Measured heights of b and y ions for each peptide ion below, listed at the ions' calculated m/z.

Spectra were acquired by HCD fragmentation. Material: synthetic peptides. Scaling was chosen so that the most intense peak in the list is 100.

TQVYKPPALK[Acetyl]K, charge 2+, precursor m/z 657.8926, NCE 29
147.113 7 y1
230.114 70 b2
317.218 13 y2
329.182 41 b3
412.274 2 y7++
430.302 3 y3
492.245 8 b4
493.805 2 y8++
543.340 11 y9++
584.840 1 b10++
598.392 7 y5
607.369 5 y10++
620.340 2 b5
695.445 100 y6
717.393 1 b6
823.540 19 y7
885.483 3 b8
986.603 35 y8
998.567 6 b9
1085.672 28 y9
1168.672 5 b10

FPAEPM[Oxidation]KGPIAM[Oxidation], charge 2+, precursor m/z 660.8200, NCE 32
166.053 51 y1
237.090 70 y2
245.128 53 b2
316.166 42 b3
350.174 2 y3
437.710 2 b8++
438.720 24 y8++
445.208 71 b4
447.227 14 y4
486.236 5 b9++
504.249 23 y5
542.778 7 b10++
578.297 10 b11++
587.286 47 y11++
632.344 18 y6
689.296 3 b6
779.379 5 y7
817.391 4 b7
874.413 6 b8
876.432 100 y8
1005.474 11 y9
1076.511 21 y10
1084.550 11 b10
1155.587 4 b11

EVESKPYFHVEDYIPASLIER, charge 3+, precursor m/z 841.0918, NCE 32
175.119 7 y1
229.118 12 b2
304.162 1 y2
358.161 4 b3
393.229 12 y7++
417.246 2 y3
445.193 2 b4
530.330 2 y4
559.269 9 b9++
608.803 4 b10++
617.362 7 y5
673.325 5 b11++
688.399 7 y6
730.838 21 b12++
771.402 4 y13++
785.452 100 y7
812.370 7 b13++
844.936 2 y14++
868.912 2 b14++
898.536 9 y8
974.994 12 y16++
980.472 3 b8
1039.041 3 y17++
1061.599 11 y9
1082.557 4 y18++
1117.531 2 b9
1147.079 5 y19++
1176.626 9 y10
1305.668 18 y11
1404.737 8 y12
1541.796 2 y13

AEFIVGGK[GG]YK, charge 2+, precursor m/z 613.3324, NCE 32
147.113 19 y1
201.087 46 b2
310.176 4 y2
348.155 60 b3
383.216 5 y6++
461.239 13 b4
552.314 8 y3
609.336 17 y4
666.357 94 y5
765.425 100 y6
878.509 32 y7
1025.578 26 y8